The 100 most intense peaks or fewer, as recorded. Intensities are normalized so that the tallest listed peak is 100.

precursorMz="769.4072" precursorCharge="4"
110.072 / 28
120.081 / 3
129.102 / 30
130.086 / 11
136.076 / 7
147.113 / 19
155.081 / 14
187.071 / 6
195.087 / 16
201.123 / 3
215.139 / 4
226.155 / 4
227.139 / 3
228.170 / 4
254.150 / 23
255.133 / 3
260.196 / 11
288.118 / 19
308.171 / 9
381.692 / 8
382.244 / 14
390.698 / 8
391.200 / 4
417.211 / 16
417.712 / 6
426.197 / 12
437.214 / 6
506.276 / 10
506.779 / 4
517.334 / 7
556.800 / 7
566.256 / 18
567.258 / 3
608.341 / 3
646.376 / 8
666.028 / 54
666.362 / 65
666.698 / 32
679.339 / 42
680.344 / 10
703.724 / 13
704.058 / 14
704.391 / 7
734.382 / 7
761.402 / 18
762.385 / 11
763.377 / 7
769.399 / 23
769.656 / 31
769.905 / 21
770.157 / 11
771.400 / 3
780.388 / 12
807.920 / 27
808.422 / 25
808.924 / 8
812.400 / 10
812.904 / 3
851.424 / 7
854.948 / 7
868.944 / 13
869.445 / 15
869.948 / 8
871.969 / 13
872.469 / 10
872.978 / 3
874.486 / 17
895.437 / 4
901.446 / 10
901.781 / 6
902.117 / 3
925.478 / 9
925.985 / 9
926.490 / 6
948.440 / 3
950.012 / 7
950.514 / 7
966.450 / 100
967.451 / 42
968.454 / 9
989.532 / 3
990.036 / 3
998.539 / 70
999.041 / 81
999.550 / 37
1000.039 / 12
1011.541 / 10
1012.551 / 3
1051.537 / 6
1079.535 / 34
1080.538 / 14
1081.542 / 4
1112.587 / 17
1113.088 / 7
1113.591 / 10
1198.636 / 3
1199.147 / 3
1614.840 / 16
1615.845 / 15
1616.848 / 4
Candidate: HGLEEITADIPGVKPEYLTHLDESGIIK, 0.99
Formula: C138H220N34O45; Calculated mass: 3073.5972 Da; Mass error: +0.8 ppm; Intensity explained: 84%; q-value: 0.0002; Neutral mass: 3073.600 Da; Order taken from the database: H1-G2, G12-V13, P15-L18, S24-G25
Labelled peaks: 147.11 -> y1 | 260.20 -> y2 | 517.33 -> y5 | 646.38 -> y6 | 761.40 -> y7 | 874.49 -> y8 | 1011.54 -> y9 | 506.28 -> y9 2+ | 1112.59 -> y10 | 556.80 -> y10 2+ | 1614.84 -> y14 | 807.92 -> y14 2+ | 871.97 -> y15 2+ | 950.01 -> y17 2+ | 998.54 -> y18 2+ | 666.03 -> y18 3+ | 703.72 -> y19 3+ | 1198.64 -> y22 2+ | 195.09 -> b2 | 308.17 -> b3 | 437.21 -> b4 | 566.26 -> b5 | 679.34 -> b6 | 780.39 -> b7 | 390.70 -> b7 2+ | 851.42 -> b8 | 966.45 -> b9 | 1079.54 -> b10 | 734.38 -> b20 3+ | 901.45 -> b25 3+ | 129.10 -> y1-H2O | 130.09 -> y1-NH3 | 989.53 -> y18-H2O 2+ | 381.69 -> b7-H2O 2+ | 417.21 -> b8-H2O 2+ | 948.44 -> b9-H2O | 1051.54 -> a10 | 155.08 -> internal PG | 187.07 -> internal AD | 215.14 -> internal IT | 226.16 -> internal KP | 228.17 -> internal VK | 254.15 -> internal PGV | 288.12 -> internal TAD | 382.24 -> internal PGVK | 608.34 -> internal PGVKPE | 110.07 -> imm. H | 136.08 -> imm. Y | 391.20 -> b7 2+ isotope | 417.71 -> b8-H2O 2+ isotope | 506.78 -> y9 2+ isotope | 567.26 -> b5 isotope | 666.36 -> y18 3+ isotope | 666.70 -> y18 3+ 2nd isotope | 680.34 -> b6 isotope | 704.06 -> y19 3+ isotope | 704.39 -> y19 3+ 2nd isotope | 808.42 -> y14 2+ isotope | 808.92 -> y14 2+ 2nd isotope | 872.47 -> y15 2+ isotope | 872.98 -> y15 2+ 2nd isotope | 901.78 -> b25 3+ isotope | 902.12 -> b25 3+ 2nd isotope | 950.51 -> y17 2+ isotope | 967.45 -> b9 isotope | 968.45 -> b9 2nd isotope | 990.04 -> y18-H2O 2+ isotope | 999.04 -> y18 2+ isotope | 999.55 -> y18 2+ 2nd isotope | 1012.55 -> y9 isotope | 1080.54 -> b10 isotope | 1081.54 -> b10 2nd isotope | 1113.59 -> y10 isotope | 1199.15 -> y22 2+ isotope | 1615.85 -> y14 isotope | 1616.85 -> y14 2nd isotope

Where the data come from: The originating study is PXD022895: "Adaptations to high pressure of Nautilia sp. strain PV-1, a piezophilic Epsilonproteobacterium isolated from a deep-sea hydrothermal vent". Sample organism: Nautilia sp. PV-1. Recorded for this sample: strain: PV-1; material: cells; genome: NZ_CP026530. The protease used was trypsin. The instrument used was Q Exactive HF.